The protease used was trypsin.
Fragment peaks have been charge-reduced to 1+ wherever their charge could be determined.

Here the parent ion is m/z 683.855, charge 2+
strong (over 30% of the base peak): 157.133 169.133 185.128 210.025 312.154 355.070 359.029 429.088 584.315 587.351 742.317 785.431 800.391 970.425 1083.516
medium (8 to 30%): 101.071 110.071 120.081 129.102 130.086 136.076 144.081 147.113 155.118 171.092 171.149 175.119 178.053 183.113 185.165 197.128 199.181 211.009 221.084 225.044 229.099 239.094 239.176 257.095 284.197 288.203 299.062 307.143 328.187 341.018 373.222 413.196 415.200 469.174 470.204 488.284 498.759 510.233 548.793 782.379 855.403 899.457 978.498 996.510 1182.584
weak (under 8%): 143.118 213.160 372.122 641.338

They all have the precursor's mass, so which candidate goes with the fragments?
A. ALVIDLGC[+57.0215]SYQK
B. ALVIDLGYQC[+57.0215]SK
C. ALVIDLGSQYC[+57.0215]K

C, that is, ALVIDLGSQYC[+57.0215]K. Compare the matched b and y ions: 8 for A, 8 for B and 10 for C.

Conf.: almost certain
Fragment annotation: Imm-Q at 101.071 | y1-H2O at 129.102 | y1-NH3 at 130.086 | Imm-Y at 136.076 | y1 at 147.113 | a2 at 157.133 | b2 at 185.128 | b3 at 284.197 | y2 at 307.143 | internal VID at 328.187 | y3 at 470.204 | y6 at 742.317 | y7 at 855.403 | y8 at 970.425 | y9 at 1083.516 | y10 at 1182.584